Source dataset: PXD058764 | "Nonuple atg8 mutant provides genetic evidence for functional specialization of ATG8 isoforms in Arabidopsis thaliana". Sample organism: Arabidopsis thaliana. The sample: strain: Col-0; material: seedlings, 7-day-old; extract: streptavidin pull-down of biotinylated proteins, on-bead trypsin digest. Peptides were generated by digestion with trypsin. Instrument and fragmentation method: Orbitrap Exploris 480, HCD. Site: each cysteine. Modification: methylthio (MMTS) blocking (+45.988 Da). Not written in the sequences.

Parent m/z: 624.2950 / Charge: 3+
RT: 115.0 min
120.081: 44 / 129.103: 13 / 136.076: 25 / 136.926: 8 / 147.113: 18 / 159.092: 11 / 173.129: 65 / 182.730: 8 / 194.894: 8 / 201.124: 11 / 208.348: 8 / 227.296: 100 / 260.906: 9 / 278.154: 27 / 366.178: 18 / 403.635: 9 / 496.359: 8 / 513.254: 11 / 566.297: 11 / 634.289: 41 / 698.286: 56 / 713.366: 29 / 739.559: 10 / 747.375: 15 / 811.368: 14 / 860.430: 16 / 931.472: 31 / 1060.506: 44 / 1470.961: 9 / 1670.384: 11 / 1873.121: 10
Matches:
- SLLDHFFAELGTM[+15.9949]DMK (confidence 98%)
Modified residues: oxidation on M13; Molecular formula: C83H127N19O26S2; Error: -0.5 ppm; Matched intensity: 65%; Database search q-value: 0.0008; Neutral mass: 1869.863 Da; Order not fixed by the main ion series: S1-L2, L3-H5, G11-D14
Annotated peaks: y1 147.113, y2 278.154, y6 698.286, y7 811.368, b2 201.124, b5 566.297, b6 713.366, b7 860.430, b8 931.472, b9 1060.506, y1-H2O 129.103, y6-CH4SO 634.289, y7-CH4SO 747.375, a2 173.129, internal LDH 366.178, immonium F 120.081